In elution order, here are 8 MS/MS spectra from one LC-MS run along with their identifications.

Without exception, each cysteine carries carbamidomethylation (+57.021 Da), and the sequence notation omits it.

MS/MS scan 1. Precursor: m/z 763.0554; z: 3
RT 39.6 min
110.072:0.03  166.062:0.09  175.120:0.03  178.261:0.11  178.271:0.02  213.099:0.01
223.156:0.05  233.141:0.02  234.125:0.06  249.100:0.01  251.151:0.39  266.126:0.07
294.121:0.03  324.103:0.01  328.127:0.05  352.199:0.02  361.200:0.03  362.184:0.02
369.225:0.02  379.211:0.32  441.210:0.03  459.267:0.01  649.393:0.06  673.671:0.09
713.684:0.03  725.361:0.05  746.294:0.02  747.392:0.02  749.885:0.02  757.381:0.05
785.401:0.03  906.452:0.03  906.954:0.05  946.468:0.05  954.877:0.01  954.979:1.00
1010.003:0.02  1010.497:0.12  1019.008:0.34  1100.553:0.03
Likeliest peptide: IHQPGGQANQRPQQSYQPPR
Estimated confidence: very likely
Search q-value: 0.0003; Protein: Translation initiation factor IF-2 (infB, Q2KDZ5); Position in protein: 92-111; Order not shown by the fragments: G5-Q7, N9-R11, P12-Q17
Annotation:
110.072:0.03(imm. H)  166.062:0.09(?)  175.120:0.03(y1)  178.261:0.11(?)  178.271:0.02(?)  213.099:0.01(?)
223.156:0.05(a2)  233.141:0.02(b2-H2O)  234.125:0.06(?)  249.100:0.01(?)  251.151:0.39(b2)  266.126:0.07(int HQ)
294.121:0.03(?)  324.103:0.01(?)  328.127:0.05(?)  352.199:0.02(y3-NH3)  361.200:0.03(b3-H2O)  362.184:0.02(b3-NH3)
369.225:0.02(y3)  379.211:0.32(b3)  441.210:0.03(int PQQS)  459.267:0.01(?)  649.393:0.06(?)  673.671:0.09(?)
713.684:0.03(?)  725.361:0.05(y19+++)  746.294:0.02(?)  747.392:0.02(?)  749.885:0.02(y12++)  757.381:0.05(precursor-NH3+++)
785.401:0.03(y13++)  906.452:0.03(y16++)  906.954:0.05(y16++ 13C)  946.468:0.05(y17-NH3++)  954.877:0.01(?)  954.979:1.00(y17++)
1010.003:0.02(y18-H2O++)  1010.497:0.12(y18-NH3++)  1019.008:0.34(y18++)  1100.553:0.03(y9)

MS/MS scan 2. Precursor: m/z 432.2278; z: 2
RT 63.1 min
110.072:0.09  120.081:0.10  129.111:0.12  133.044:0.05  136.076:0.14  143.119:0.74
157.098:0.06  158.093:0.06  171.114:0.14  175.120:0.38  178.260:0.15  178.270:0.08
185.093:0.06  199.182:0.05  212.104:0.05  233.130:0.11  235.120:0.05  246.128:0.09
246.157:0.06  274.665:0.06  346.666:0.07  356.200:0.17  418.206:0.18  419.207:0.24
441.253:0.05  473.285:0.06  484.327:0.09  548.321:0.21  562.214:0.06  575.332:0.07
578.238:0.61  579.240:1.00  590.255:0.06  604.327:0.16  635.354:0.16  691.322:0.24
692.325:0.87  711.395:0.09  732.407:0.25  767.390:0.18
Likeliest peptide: MPSPIYR
Estimated confidence: near certain
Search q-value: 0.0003; Protein: Elongation factor G (fusA1, Q2KBB2); Position in protein: 431-437; Order not shown by the fragments: P4-Y6
Annotation:
110.072:0.09(?)  120.081:0.10(?)  129.111:0.12(?)  133.044:0.05(?)  136.076:0.14(imm. Y)  143.119:0.74(?)
157.098:0.06(?)  158.093:0.06(y1-NH3)  171.114:0.14(?)  175.120:0.38(y1)  178.260:0.15(?)  178.270:0.08(?)
185.093:0.06(?)  199.182:0.05(?)  212.104:0.05(?)  233.130:0.11(?)  235.120:0.05(?)  246.128:0.09(?)
246.157:0.06(?)  274.665:0.06(y4++)  346.666:0.07(?)  356.200:0.17(?)  418.206:0.18(?)  419.207:0.24(?)
441.253:0.05(?)  473.285:0.06(?)  484.327:0.09(?)  548.321:0.21(y4)  562.214:0.06(?)  575.332:0.07(?)
578.238:0.61(?)  579.240:1.00(?)  590.255:0.06(?)  604.327:0.16(?)  635.354:0.16(y5)  691.322:0.24(?)
692.325:0.87(?)  711.395:0.09(?)  732.407:0.25(y6)  767.390:0.18(?)

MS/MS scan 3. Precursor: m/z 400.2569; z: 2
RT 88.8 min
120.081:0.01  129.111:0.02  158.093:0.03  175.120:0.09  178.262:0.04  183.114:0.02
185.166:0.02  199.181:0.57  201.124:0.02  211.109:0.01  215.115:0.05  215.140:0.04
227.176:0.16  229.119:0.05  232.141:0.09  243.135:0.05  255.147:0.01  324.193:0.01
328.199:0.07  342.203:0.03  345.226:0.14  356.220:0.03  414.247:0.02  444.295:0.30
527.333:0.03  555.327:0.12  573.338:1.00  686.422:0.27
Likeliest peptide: LLEVIGR
Estimated confidence: near certain
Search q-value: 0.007; Protein: D-3-phosphoglycerate dehydrogenase (serA, Q2K4M6); Position in protein: 39-45; Order not shown by the fragments: none
Annotation:
120.081:0.01(?)  129.111:0.02(?)  158.093:0.03(y1-NH3)  175.120:0.09(y1)  178.262:0.04(?)  183.114:0.02(?)
185.166:0.02(?)  199.181:0.57(a2)  201.124:0.02(int EV-CO)  211.109:0.01(int EV-H2O)  215.115:0.05(y2-NH3)  215.140:0.04(int LE-CO)
227.176:0.16(b2)  229.119:0.05(int EV)  232.141:0.09(y2)  243.135:0.05(int LE)  255.147:0.01(?)  324.193:0.01(int LEV-H2O)
328.199:0.07(y3-NH3)  342.203:0.03(int LEV)  345.226:0.14(y3)  356.220:0.03(b3)  414.247:0.02(?)  444.295:0.30(y4)
527.333:0.03(?)  555.327:0.12(y5-H2O)  573.338:1.00(y5)  686.422:0.27(y6)

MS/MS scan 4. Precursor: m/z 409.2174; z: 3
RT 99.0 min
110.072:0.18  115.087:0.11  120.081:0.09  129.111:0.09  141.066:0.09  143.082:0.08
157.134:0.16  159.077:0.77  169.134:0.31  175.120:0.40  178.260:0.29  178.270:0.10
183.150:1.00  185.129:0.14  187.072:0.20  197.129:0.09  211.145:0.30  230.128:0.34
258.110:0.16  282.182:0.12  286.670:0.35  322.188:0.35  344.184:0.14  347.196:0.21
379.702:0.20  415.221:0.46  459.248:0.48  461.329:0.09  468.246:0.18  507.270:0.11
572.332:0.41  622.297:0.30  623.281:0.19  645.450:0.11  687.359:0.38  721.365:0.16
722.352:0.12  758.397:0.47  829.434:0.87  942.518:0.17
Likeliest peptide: DAPIAADIHFR
Estimated confidence: near certain
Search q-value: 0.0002; Protein: D-galactose-1-dehydrogenase protein (gal, Q2KA75); Position in protein: 199-209; Order not shown by the fragments: D1-A2
Annotation:
110.072:0.18(imm. H)  115.087:0.11(int AA-CO)  120.081:0.09(imm. F)  129.111:0.09(?)  141.066:0.09(?)  143.082:0.08(int AA)
157.134:0.16(int IA-CO)  159.077:0.77(a2)  169.134:0.31(?)  175.120:0.40(y1)  178.260:0.29(?)  178.270:0.10(?)
183.150:1.00(int PI-CO)  185.129:0.14(int IA)  187.072:0.20(b2)  197.129:0.09(?)  211.145:0.30(int PI)  230.128:0.34(y3++)
258.110:0.16(int AAD)  282.182:0.12(int API)  286.670:0.35(y4++)  322.188:0.35(y2)  344.184:0.14(y5++)  347.196:0.21(y9+++)
379.702:0.20(y6++)  415.221:0.46(y7++)  459.248:0.48(y3)  461.329:0.09(?)  468.246:0.18(b5)  507.270:0.11(?)
572.332:0.41(y4)  622.297:0.30(?)  623.281:0.19(?)  645.450:0.11(?)  687.359:0.38(y5)  721.365:0.16(?)
722.352:0.12(?)  758.397:0.47(y6)  829.434:0.87(y7)  942.518:0.17(y8)

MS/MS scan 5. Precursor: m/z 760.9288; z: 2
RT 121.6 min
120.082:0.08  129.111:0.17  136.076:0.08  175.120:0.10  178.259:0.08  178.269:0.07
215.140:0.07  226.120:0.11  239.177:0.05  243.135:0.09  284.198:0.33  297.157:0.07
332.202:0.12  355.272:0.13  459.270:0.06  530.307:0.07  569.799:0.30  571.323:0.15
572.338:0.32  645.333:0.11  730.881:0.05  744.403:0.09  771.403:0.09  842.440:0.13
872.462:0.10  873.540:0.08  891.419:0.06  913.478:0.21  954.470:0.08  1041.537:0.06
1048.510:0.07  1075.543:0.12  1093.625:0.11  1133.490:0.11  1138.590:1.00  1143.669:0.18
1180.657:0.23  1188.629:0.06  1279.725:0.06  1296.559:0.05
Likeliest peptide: IGLVPQAAAEPELGR
Estimated confidence: near certain
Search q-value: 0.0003; Protein: Probable iron ABC transporter, substrate-binding protein (RHE_CH03585, Q2K496); Position in protein: 283-297; Order not shown by the fragments: I1-L3, A9-E10, P11-G14
Annotation:
120.082:0.08(?)  129.111:0.17(?)  136.076:0.08(?)  175.120:0.10(y1)  178.259:0.08(?)  178.269:0.07(?)
215.140:0.07(int EL-CO)  226.120:0.11(int PQ)  239.177:0.05(?)  243.135:0.09(int EL)  284.198:0.33(b3)  297.157:0.07(int PQA)
332.202:0.12(?)  355.272:0.13(?)  459.270:0.06(?)  530.307:0.07(?)  569.799:0.30(y11++)  571.323:0.15(y5)
572.338:0.32(?)  645.333:0.11(?)  730.881:0.05(?)  744.403:0.09(?)  771.403:0.09(y7)  842.440:0.13(y8)
872.462:0.10(?)  873.540:0.08(?)  891.419:0.06(?)  913.478:0.21(y9)  954.470:0.08(?)  1041.537:0.06(y10)
1048.510:0.07(?)  1075.543:0.12(?)  1093.625:0.11(?)  1133.490:0.11(?)  1138.590:1.00(y11)  1143.669:0.18(?)
1180.657:0.23(?)  1188.629:0.06(?)  1279.725:0.06(?)  1296.559:0.05(?)

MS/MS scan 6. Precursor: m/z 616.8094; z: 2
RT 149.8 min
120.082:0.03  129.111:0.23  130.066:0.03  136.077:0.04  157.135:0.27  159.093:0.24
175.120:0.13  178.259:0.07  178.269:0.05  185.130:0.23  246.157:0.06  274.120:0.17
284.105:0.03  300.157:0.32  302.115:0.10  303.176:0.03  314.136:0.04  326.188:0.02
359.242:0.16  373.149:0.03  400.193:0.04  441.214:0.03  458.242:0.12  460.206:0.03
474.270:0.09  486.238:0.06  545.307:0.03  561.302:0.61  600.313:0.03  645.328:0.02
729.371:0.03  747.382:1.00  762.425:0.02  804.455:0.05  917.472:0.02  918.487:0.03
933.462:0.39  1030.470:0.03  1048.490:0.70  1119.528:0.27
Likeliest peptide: LADWWSDIAR
Estimated confidence: near certain
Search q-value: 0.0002; Protein: Acetolactate synthase (ilvI, Q2K6H7); Position in protein: 345-354; Order not shown by the fragments: none
Annotation:
120.082:0.03(?)  129.111:0.23(?)  130.066:0.03(?)  136.077:0.04(?)  157.135:0.27(a2)  159.093:0.24(imm. W)
175.120:0.13(y1)  178.259:0.07(?)  178.269:0.05(?)  185.130:0.23(b2)  246.157:0.06(y2)  274.120:0.17(int WS)
284.105:0.03(?)  300.157:0.32(b3)  302.115:0.10(int DW)  303.176:0.03(?)  314.136:0.04(?)  326.188:0.02(?)
359.242:0.16(y3)  373.149:0.03(?)  400.193:0.04(?)  441.214:0.03(?)  458.242:0.12(a4)  460.206:0.03(?)
474.270:0.09(y4)  486.238:0.06(b4)  545.307:0.03(?)  561.302:0.61(y5)  600.313:0.03(?)  645.328:0.02(?)
729.371:0.03(y6-H2O)  747.382:1.00(y6)  762.425:0.02(?)  804.455:0.05(?)  917.472:0.02(?)  918.487:0.03(?)
933.462:0.39(y7)  1030.470:0.03(?)  1048.490:0.70(y8)  1119.528:0.27(y9)

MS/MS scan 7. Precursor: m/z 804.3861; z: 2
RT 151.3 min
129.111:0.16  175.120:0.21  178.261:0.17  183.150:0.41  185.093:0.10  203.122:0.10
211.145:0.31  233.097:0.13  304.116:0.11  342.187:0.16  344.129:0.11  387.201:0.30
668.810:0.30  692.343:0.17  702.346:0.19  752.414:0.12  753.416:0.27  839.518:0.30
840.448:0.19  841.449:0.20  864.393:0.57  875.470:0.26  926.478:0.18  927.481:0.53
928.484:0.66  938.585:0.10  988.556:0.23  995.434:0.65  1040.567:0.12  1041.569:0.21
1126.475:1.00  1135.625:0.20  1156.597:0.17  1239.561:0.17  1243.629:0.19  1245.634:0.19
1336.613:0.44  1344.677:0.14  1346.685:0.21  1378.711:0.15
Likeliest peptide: TGLPIMMGDSDIMAR
Estimated confidence: near certain
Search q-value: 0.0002; Protein: mRNA-binding protein (RHE_CH02699, Q2K6R6); Position in protein: 154-168; Order not shown by the fragments: T1-L3, G8-D9, S10-A14
Annotation:
129.111:0.16(?)  175.120:0.21(y1)  178.261:0.17(?)  183.150:0.41(?)  185.093:0.10(?)  203.122:0.10(?)
211.145:0.31(?)  233.097:0.13(?)  304.116:0.11(?)  342.187:0.16(int PIM)  344.129:0.11(?)  387.201:0.30(?)
668.810:0.30(y12++)  692.343:0.17(y6)  702.346:0.19(?)  752.414:0.12(?)  753.416:0.27(?)  839.518:0.30(?)
840.448:0.19(?)  841.449:0.20(?)  864.393:0.57(y8)  875.470:0.26(?)  926.478:0.18(?)  927.481:0.53(?)
928.484:0.66(?)  938.585:0.10(?)  988.556:0.23(?)  995.434:0.65(y9)  1040.567:0.12(?)  1041.569:0.21(?)
1126.475:1.00(y10)  1135.625:0.20(?)  1156.597:0.17(?)  1239.561:0.17(y11)  1243.629:0.19(?)  1245.634:0.19(?)
1336.613:0.44(y12)  1344.677:0.14(?)  1346.685:0.21(?)  1378.711:0.15(?)

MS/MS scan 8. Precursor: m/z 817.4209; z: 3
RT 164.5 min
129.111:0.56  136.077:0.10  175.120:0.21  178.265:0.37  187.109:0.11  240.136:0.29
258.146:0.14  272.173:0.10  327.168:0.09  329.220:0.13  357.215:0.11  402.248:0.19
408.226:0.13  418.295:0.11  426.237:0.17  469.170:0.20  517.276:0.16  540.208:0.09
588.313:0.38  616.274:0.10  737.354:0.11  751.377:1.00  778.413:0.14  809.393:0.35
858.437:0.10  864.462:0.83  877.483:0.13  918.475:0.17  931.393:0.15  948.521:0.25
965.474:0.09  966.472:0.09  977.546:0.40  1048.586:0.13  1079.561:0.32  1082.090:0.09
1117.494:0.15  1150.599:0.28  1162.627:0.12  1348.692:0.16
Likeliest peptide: VSAVSVSNNPFGENALLYADNLR
Estimated confidence: near certain
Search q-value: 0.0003; Protein: Probable diacylglycerol kinase protein (RHE_CH01314, Q2KAL7); Position in protein: 192-214; Order not shown by the fragments: V1-S2, S5-N9, P10-F11, G12-E13, N21-L22
Annotation:
129.111:0.56(?)  136.077:0.10(imm. Y)  175.120:0.21(y1)  178.265:0.37(?)  187.109:0.11(b2)  240.136:0.29(b3-H2O)
258.146:0.14(b3)  272.173:0.10(?)  327.168:0.09(?)  329.220:0.13(a4)  357.215:0.11(b4)  402.248:0.19(y3)
408.226:0.13(?)  418.295:0.11(?)  426.237:0.17(b5-H2O)  469.170:0.20(?)  517.276:0.16(y4)  540.208:0.09(?)
588.313:0.38(y5)  616.274:0.10(int PFGENA)  737.354:0.11(?)  751.377:1.00(y6)  778.413:0.14(?)  809.393:0.35(?)
858.437:0.10(b9)  864.462:0.83(y7)  877.483:0.13(?)  918.475:0.17(?)  931.393:0.15(?)  948.521:0.25(?)
965.474:0.09(?)  966.472:0.09(?)  977.546:0.40(y8)  1048.586:0.13(y9)  1079.561:0.32(?)  1082.090:0.09(?)
1117.494:0.15(?)  1150.599:0.28(?)  1162.627:0.12(y10)  1348.692:0.16(y12)
Likely co-fragmented peptide: QGDNAAMAVIEFVDR (2+, m/z 818.40): y6 778.413, y7 877.483, y8 948.521, y9 1079.561, y10 1150.599

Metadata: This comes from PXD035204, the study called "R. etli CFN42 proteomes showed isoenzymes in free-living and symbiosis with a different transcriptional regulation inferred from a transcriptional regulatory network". The specimen is from Rhizobium etli CFN 42. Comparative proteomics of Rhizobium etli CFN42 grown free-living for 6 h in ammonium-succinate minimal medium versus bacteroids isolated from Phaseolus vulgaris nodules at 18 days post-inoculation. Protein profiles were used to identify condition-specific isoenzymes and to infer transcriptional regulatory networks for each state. Experimental condition: strain: CFN42; material: bacteroids from root nodules; setting: symbiosis with Phaseolus vulgaris; time: 18 days post-inoculation. Proteolysis: trypsin. MS/MS on LTQ, fragmentation by HCD.